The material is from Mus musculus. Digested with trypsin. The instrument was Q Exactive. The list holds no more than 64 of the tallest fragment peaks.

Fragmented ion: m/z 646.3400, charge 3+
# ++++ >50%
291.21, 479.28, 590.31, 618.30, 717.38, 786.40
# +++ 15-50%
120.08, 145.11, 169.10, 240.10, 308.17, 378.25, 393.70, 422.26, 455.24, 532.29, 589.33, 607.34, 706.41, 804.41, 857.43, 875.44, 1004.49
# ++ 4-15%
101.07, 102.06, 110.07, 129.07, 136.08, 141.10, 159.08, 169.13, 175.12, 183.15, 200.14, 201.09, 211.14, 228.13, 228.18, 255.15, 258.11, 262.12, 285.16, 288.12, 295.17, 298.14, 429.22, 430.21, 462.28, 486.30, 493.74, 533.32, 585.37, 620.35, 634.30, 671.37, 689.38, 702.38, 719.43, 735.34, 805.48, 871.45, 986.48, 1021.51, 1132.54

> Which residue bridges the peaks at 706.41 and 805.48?
It works out to 99.07, which fits valine (V) (residue mass 99.07).

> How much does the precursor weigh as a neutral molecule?
Using (m/z − 1.00728) × 3, the mass is 1935.998 Da.

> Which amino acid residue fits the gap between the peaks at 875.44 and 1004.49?
Gap of 129.05 observed, consistent with residue mass 129.04 for glutamate (E).

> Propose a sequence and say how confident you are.
1. [+144.1021]-YFYVSAEQVVQGMK[+144.1021] (prob. 99%)

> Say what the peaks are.
101.07 Q immonium, 102.06 E immonium, 120.08 F immonium, 136.08 Y immonium, 145.11 cleaved tag, 159.08 int. SA, 200.14 int. QV-CO, 201.09 int. AE, 228.13 int. QV, 240.10 int. EQ-H2O, 258.11 int. EQ, 285.16 int. VQG, 288.12 int. SAE, 291.21 y1+, 308.17 b1+, 422.26 y2+, 455.24 b2+, 479.28 y3+, 589.33 y4-H2O+, 590.31 a3+, 607.34 y4+, 618.30 b3+, 689.38 y5-NH3+, 706.41 y5+, 717.38 b4+, 786.40 b5-H2O+, 804.41 b5+, 805.48 y6+, 857.43 b6-H2O+, 875.44 b6+, 986.48 b7-H2O+, 1004.49 b7+, 1132.54 b8+

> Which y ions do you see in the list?
y1, y2, y3, y4, y5 and y6.

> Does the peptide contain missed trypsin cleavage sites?
No missed sites.

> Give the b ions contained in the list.
b1, b2, b3, b4, b5, b6, b7 and b8.